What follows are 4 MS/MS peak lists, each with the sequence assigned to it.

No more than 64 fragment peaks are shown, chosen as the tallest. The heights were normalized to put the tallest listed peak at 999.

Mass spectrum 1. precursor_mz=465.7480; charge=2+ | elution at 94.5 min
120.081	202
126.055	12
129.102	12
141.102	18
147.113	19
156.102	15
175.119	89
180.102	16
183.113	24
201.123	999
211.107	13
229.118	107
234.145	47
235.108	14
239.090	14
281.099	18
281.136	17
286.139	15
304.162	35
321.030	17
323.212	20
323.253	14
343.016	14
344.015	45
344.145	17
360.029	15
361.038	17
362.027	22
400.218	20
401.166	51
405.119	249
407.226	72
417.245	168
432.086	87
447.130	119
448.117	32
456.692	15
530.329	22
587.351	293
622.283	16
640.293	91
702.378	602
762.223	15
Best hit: DIDGILER
Est. probability: 0.99
Modifications: none
Molecular formula: C39H67N11O15
Mass error: -0.4 ppm
Intensity explained: 65%
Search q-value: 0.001
Taxon: Homo sapiens
Observed mass: 929.481 Da
Peaks accounted for: a2 201.123; y6 702.378; y5 587.351; y3 417.245; b2 229.118; y1 175.119; b4 401.166; y2 304.162; y4 530.329; y3-NH3 400.218; b3 344.145; int(IDG) 286.139; b2-H2O 211.107

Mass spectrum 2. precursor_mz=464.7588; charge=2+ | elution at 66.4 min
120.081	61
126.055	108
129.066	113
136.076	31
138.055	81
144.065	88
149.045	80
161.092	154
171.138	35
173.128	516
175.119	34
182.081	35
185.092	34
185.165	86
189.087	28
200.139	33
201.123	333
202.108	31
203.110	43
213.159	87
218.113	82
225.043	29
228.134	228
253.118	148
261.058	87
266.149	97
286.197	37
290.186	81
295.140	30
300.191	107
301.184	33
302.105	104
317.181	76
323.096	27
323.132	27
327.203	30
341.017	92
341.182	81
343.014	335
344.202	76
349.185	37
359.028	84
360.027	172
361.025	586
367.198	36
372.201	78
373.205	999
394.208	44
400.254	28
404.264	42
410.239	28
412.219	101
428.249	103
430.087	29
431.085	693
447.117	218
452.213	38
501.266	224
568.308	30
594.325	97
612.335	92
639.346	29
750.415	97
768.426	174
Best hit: TVVQPSVGAA
Est. probability: 0.99
Modifications: none
Molecular formula: C40H69N11O14
Mass error: +0.5 ppm
Intensity explained: 32%
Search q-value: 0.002
Taxon: Homo sapiens
Observed mass: 927.503 Da
Peaks accounted for: a2 173.128; b2 201.123; int(VGA) 228.134; y6 501.266; b8 768.426; y2 161.092; b3 300.191; b4 428.249; int(VQPS) 412.219; b6-H2O 594.325; b8-H2O 750.415; b6 612.335; y3 218.113; int(PSVG) 341.182; y4 317.181; int(VVQ) 327.203; b4-H2O 410.239; a4 400.254

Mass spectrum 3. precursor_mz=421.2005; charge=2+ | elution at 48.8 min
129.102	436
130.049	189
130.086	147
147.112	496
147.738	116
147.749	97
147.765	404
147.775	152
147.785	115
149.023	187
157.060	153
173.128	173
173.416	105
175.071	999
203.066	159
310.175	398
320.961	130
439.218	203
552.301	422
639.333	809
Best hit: DSSLEYK
Est. probability: 0.99
Modifications: none
Molecular formula: C36H56N8O15
Mass error: -0.1 ppm
Intensity explained: 69%
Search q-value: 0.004
Taxon: Homo sapiens
Observed mass: 840.386 Da
Peaks accounted for: a2 175.071; y5 639.333; y1 147.112; y1-H2O 129.102; y4 552.301; y2 310.175; y3 439.218; b2 203.066; y1-NH3 130.086

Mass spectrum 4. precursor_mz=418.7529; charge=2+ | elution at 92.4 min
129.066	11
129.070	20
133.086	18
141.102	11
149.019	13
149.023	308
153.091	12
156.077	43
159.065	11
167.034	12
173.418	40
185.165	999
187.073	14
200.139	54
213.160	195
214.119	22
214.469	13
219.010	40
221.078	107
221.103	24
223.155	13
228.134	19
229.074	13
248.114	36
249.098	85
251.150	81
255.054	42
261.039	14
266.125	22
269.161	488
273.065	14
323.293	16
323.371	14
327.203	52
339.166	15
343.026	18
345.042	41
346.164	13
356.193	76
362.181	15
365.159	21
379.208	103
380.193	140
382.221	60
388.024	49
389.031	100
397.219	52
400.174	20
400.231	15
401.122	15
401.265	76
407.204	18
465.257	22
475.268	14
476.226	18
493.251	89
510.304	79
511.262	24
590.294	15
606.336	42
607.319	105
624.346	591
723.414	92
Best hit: LVNLQHL
Est. probability: 0.99
Modifications: none
Molecular formula: C38H65N11O10
Mass error: -0.4 ppm
Intensity explained: 68%
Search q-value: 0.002
Observed mass: 835.491 Da
Peaks accounted for: a2 185.165; y5 624.346; y2 269.161; b2 213.160; y3-NH3 380.193; y5-NH3 607.319; y3-H2O 379.208; y6 723.414; int(NLQH) 493.251; y2-H2O 251.150; y4 510.304; int(NLQ) 356.193; int(NL-CO) 200.139; y3 397.219; b3 327.203; int(QH) 266.125; int(VN) 214.119; int(NL) 228.134

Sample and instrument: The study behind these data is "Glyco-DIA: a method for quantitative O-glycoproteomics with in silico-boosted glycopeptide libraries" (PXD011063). Biological source: Homo sapiens. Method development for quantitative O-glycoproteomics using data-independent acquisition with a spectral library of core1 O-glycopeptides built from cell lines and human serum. Serum digested with trypsin after RapiGest, reduction and alkylation; C18 cleanup; neuraminidase desialylation; Jacalin lectin weak affinity chromatography for T/Tn glycopeptides; high-pH fractionation; Orbitrap Fusion HCD DDA. The sample: material: serum; depletion: top 12 abundant proteins depleted; extract: Jacalin lectin enrichment (T/Tn glycopeptides), high-pH fractionated. The protease here was trypsin. Spectra were acquired by HCD fragmentation; the instrument was Orbitrap Fusion.